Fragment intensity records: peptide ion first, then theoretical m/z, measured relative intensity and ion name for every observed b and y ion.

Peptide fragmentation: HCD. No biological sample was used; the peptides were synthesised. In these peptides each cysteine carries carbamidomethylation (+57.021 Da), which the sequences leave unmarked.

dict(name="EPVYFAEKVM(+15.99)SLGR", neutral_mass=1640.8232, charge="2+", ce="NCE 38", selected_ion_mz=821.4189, ions={175.119: (62, "y1"), 227.103: (65, "b2"), 232.140: (42, "y2"), 326.171: (42, "b3"), 345.224: (38, "y3"), 403.731: (8, "y7(2+)"), 432.257: (77, "y4"), 468.253: (8, "y8(2+)"), 489.234: (31, "b4"), 503.771: (15, "y9(2+)"), 577.305: (19, "y10(2+)"), 579.292: (42, "y5"), 636.303: (12, "b5"), 658.837: (23, "y11(2+)"), 678.360: (54, "y6"), 707.340: (8, "b6"), 708.371: (4, "y12(2+)"), 756.898: (4, "y13(2+)"), 806.455: (58, "y7"), 935.498: (62, "y8"), 1006.535: (100, "y9"), 1153.603: (69, "y10"), 1316.667: (35, "y11"), 1415.735: (12, "y12")})

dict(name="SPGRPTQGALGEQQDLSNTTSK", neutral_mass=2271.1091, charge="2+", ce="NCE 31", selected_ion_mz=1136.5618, ions={185.092: (14, "b2"), 234.145: (36, "y2"), 335.193: (50, "y3"), 398.215: (57, "b4"), 436.240: (43, "y4"), 550.283: (36, "y5"), 596.315: (21, "b6"), 637.315: (64, "y6"), 640.323: (14, "b13(2+)"), 724.374: (21, "b7"), 750.399: (71, "y7"), 761.866: (36, "b15(2+)"), 818.408: (14, "b16(2+)"), 852.432: (36, "b9"), 861.924: (14, "b17(2+)"), 865.426: (36, "y8"), 965.516: (57, "b10"), 993.485: (21, "y9"), 1022.538: (21, "b11"), 1044.519: (57, "y20(2+)"), 1121.543: (36, "y10"), 1151.580: (50, "b12"), 1279.639: (36, "b13"), 1307.607: (21, "y12"), 1407.698: (29, "b14"), 1522.724: (100, "b15"), 1635.808: (29, "b16"), 1874.909: (14, "y18")})

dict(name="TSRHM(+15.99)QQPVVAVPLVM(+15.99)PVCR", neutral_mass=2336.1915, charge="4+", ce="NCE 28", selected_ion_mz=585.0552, ions={175.119: (8, "y1"), 266.139: (5, "y4(2+)"), 339.657: (6, "y5(2+)"), 389.191: (2, "y6(2+)"), 434.218: (3, "y3"), 443.203: (13, "b7(2+)"), 450.903: (3, "b12(3+)"), 483.254: (3, "b13(3+)"), 491.730: (5, "b8(2+)"), 494.259: (27, "y8(2+)"), 531.271: (81, "y4"), 541.264: (23, "b9(2+)"), 579.312: (16, "y10(2+)"), 590.798: (32, "b10(2+)"), 626.317: (100, "b11(2+)"), 675.851: (89, "b12(2+)"), 678.306: (34, "y5"), 724.377: (8, "b13(2+)"), 777.375: (19, "y6"), 780.919: (24, "b14(2+)"), 830.454: (5, "b15(2+)"), 885.400: (5, "b7"), 987.511: (10, "y8"), 1350.695: (2, "b12")})

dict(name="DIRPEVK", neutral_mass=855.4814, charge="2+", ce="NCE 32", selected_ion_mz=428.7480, ions={147.113: (42, "y1"), 229.118: (4, "b2"), 246.181: (18, "y2"), 306.161: (2, "b5(2+)"), 314.692: (2, "y5(2+)"), 371.235: (31, "y6(2+)"), 385.219: (17, "b3"), 472.277: (6, "y4"), 482.272: (4, "b4"), 611.315: (100, "b5"), 628.378: (10, "y5"), 710.383: (19, "b6")})

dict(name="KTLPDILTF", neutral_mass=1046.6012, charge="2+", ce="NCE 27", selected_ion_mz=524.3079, ions={166.086: (74, "y1"), 230.150: (3, "b2"), 267.134: (93, "y2"), 334.703: (3, "b6(2+)"), 343.234: (18, "b3"), 380.218: (3, "y3"), 391.245: (7, "b7(2+)"), 441.768: (16, "b8(2+)"), 555.314: (12, "b5"), 668.398: (62, "b6"), 705.382: (14, "y6"), 781.482: (100, "b7"), 818.466: (1, "y7"), 882.529: (50, "b8")})

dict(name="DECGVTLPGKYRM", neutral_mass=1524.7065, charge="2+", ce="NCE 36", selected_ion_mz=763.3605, ions={245.077: (31, "b2"), 306.159: (6, "y2"), 376.200: (14, "y6(2+)"), 405.107: (21, "b3"), 432.742: (2, "y7(2+)"), 462.129: (25, "b4"), 469.223: (8, "y3"), 483.265: (1, "y8(2+)"), 532.800: (1, "y9(2+)"), 561.197: (6, "b5"), 561.310: (2, "y10(2+)"), 597.318: (2, "y4"), 641.326: (6, "y11(2+)"), 654.339: (7, "y5"), 662.245: (5, "b6"), 705.847: (1, "y12(2+)"), 751.392: (100, "y6"), 864.476: (17, "y7"), 965.524: (46, "y8"), 1064.592: (6, "y9"), 1121.614: (12, "y10")})

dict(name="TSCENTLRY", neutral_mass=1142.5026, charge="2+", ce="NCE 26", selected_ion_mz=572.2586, ions={182.081: (7, "y1"), 189.087: (41, "b2"), 338.182: (30, "y2"), 349.118: (6, "b3"), 451.266: (21, "y3"), 478.160: (5, "b4"), 478.219: (100, "y7(2+)"), 481.722: (21, "b8(2+)"), 521.735: (23, "y8(2+)"), 552.314: (26, "y4"), 592.203: (4, "b5"), 666.357: (57, "y5"), 693.251: (2, "b6"), 795.400: (63, "y6"), 806.335: (2, "b7"), 955.430: (76, "y7"), 962.436: (3, "b8"), 1042.462: (13, "y8")})

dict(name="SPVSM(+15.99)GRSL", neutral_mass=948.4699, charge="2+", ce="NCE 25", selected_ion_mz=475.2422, ions={132.102: (2, "y1"), 185.092: (30, "b2"), 219.134: (4, "y2"), 284.160: (31, "b3"), 290.150: (1, "y5(2+)"), 333.666: (2, "y6(2+)"), 366.179: (4, "b7(2+)"), 371.193: (7, "b4"), 383.200: (17, "y7(2+)"), 409.695: (5, "b8(2+)"), 431.726: (62, "y8(2+)"), 518.228: (4, "b5"), 579.292: (16, "y5"), 666.324: (100, "y6"), 731.350: (4, "b7"), 765.392: (41, "y7"), 862.445: (2, "y8")})

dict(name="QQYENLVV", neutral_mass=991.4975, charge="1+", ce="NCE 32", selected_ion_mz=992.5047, ions={217.155: (5, "y2"), 257.124: (100, "b2"), 420.188: (45, "b3"), 549.230: (40, "b4"), 663.273: (36, "b5"), 776.357: (29, "b6"), 875.426: (19, "b7")})

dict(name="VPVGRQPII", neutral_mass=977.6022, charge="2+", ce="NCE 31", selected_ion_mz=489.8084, ions={132.102: (7, "y1"), 197.128: (30, "b2"), 296.197: (2, "b3"), 319.193: (10, "b6(2+)"), 342.239: (5, "y3"), 367.719: (10, "b7(2+)"), 391.748: (2, "y7(2+)"), 424.261: (6, "b8(2+)"), 440.274: (100, "y8(2+)"), 509.319: (2, "b5"), 626.398: (2, "y5"), 637.378: (13, "b6"), 683.420: (74, "y6"), 782.488: (77, "y7"), 847.515: (5, "b8"), 879.541: (40, "y8")})

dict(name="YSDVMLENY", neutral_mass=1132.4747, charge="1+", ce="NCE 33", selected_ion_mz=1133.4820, ions={182.081: (9, "y1"), 251.103: (12, "b2"), 296.124: (25, "y2"), 366.130: (100, "b3"), 425.167: (5, "y3"), 465.198: (50, "b4"), 538.251: (4, "y4"), 596.238: (28, "b5"), 669.291: (2, "y5"), 709.323: (13, "b6"), 838.365: (5, "b7"), 952.408: (2, "b8")})